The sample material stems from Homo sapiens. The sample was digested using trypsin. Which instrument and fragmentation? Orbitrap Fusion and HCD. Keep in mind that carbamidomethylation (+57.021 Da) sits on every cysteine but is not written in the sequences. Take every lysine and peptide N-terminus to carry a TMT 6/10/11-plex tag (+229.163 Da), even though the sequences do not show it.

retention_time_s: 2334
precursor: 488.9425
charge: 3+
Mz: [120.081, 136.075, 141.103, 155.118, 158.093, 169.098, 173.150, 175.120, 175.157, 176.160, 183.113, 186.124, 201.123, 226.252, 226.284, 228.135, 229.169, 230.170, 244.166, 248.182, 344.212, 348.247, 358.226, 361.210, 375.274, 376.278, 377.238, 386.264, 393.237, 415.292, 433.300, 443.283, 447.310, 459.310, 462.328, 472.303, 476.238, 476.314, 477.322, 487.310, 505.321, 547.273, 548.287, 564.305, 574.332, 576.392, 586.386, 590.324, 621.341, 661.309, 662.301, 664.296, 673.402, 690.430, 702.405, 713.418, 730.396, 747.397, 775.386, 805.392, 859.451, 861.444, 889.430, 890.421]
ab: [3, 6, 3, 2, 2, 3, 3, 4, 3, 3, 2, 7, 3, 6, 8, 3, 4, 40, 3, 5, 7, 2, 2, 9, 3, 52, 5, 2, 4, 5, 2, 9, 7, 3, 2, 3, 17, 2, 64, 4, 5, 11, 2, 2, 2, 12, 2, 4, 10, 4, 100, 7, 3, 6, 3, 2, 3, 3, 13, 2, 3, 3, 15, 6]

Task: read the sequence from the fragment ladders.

For the precursor at m/z 488.9425 in charge state 3+, the neutral mass is 1463.806 Da.

Beginning at water plus a proton (19.018), read the y ions from the C-terminus:
y1 376.278: +357.260 = K(+229.16)
y2 477.322: +101.044 = T
y3 576.392: +99.070 = V
y4 690.430: +114.038 = N
Going from the last y ion to the whole peptide (MH+): 774.38 = residues left unassigned

Beginning at a proton (1.007), read the b ions from the N-terminus:
b1 361.210: +360.203 = M with the terminal +229.16
b2 476.238: +115.028 = D
b3 547.273: +71.035 = A
b4 662.301: +115.028 = D
b5 775.386: +113.085 = L/I
b6 889.430: +114.044 = N
Final b -> MH+ less water: 557.37 = residues left unassigned

The assignment is MDADINVTK, and calculation gives its mass as 1463.806 Da. The ladders do not distinguish L from I.

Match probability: 0.99
Peak annotations: {"int. VT-H2O": 183.11, "int. VT": 201.12, "int. IN": 228.14, "tag ion": 230.17, "b1": 361.21, "y1": 376.28, "y2-H2O": 459.31, "b2": 476.24, "y2": 477.32, "b3": 547.27, "y3": 576.39, "b4": 662.30, "y4-NH3": 673.40, "y4": 690.43, "b5": 775.39, "b6": 889.43}